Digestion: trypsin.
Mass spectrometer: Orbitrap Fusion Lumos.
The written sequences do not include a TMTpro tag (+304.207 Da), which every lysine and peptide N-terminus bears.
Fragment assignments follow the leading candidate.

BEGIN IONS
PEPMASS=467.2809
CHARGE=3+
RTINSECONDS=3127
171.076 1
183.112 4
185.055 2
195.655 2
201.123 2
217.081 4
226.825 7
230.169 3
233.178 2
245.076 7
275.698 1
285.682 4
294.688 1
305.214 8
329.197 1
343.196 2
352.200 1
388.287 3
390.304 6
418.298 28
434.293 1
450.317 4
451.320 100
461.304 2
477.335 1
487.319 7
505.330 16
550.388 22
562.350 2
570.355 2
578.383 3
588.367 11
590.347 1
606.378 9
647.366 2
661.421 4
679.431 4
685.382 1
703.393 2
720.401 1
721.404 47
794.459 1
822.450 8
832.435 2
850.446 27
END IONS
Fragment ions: y1 +K (451.320), y2 +V (550.388), y2^2 (275.698), y3 +E (679.431), y4 +D (794.459), b1 +L (418.298), b2 +S (505.330), b3 +T (606.378), b4 +D (721.404), b5 +E (850.446), y1-NH3 (434.293), y3-H2O (661.421), b2-H2O (487.319), b3-H2O (588.367), b4-H2O (703.393), b5-H2O (832.435), a1 (390.304), a2 (477.335), a3 (578.383), a5 (822.450), int(TD) (217.081), int(DE) (245.076), intact tag (305.214)
Call: LSTDEVK
Confidence: 98%
Other contenders: none
Elemental formula: C49[13C]14H108N10[15N]4O20
Calculated monoisotopic mass: 1398.8215 Da
Precursor error: -0.5 ppm
Share of listed intensity explained: 86%
Precursor neutral mass: 1398.821 Da